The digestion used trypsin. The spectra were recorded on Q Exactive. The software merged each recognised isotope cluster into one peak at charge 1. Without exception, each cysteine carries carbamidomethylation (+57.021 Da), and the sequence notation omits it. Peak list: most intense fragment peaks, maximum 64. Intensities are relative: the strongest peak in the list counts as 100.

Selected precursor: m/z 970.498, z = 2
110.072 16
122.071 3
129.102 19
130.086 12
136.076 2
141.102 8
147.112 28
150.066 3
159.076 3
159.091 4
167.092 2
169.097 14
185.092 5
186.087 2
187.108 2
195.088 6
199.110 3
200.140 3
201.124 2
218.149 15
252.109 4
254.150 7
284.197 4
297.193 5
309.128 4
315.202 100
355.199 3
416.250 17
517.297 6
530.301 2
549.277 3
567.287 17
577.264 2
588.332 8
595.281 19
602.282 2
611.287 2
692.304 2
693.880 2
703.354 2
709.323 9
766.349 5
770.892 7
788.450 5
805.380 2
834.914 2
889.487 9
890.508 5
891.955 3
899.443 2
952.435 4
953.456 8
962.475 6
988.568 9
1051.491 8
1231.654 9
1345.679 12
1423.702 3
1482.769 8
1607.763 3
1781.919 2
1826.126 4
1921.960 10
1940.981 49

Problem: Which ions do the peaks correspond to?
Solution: y1 +K at 147.112; y2 +A at 218.149; y3 +P at 315.202; y4 +T at 416.250; y5 +T at 517.297; y6 +A at 588.332; y8 +SL at 788.450; y9 +T at 889.487; y10 +V at 988.568; y12 +GW at 1231.654; y14 +HN at 1482.769; y16²⁺ +EG at 834.914; y17 +L at 1781.919; b2 +GT at 159.076; b6 at 595.281; b7 +N at 709.323; b8 +G at 766.349; b9 +W at 952.435; b10 +V at 1051.491; b14 at 1423.702; y1-H2O at 129.102; y1-NH3 at 130.086; y2-H2O at 200.140; y2-NH3 at 201.124; y3-H2O at 297.193; b3-H2O at 254.150; b6-H2O at 577.264; b7-NH3 at 692.304; b12-H2O²⁺ at 611.287; b14-H2O²⁺ at 703.354; b16-H2O at 1607.763; a6 at 567.287; internal PA-CO at 141.102; internal GH-CO at 167.092; internal PA at 169.097; internal GH at 195.088; internal HN at 252.109; internal GHN at 309.128; immonium H at 110.072; immonium W at 159.091

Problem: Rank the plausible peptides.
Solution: {"GTLEGHNGWVTSLATTPAK": 0.99}

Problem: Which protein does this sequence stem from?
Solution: Small ribosomal subunit protein RACK1 (DASC09_035280, A0AAV5QN41, Saccharomycopsis crataegensis), residues 11 to 29.

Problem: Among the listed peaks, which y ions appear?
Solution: y1, y2, y3, y4, y5, y6, y8, y9, y10, y12, y14, y16 and y17.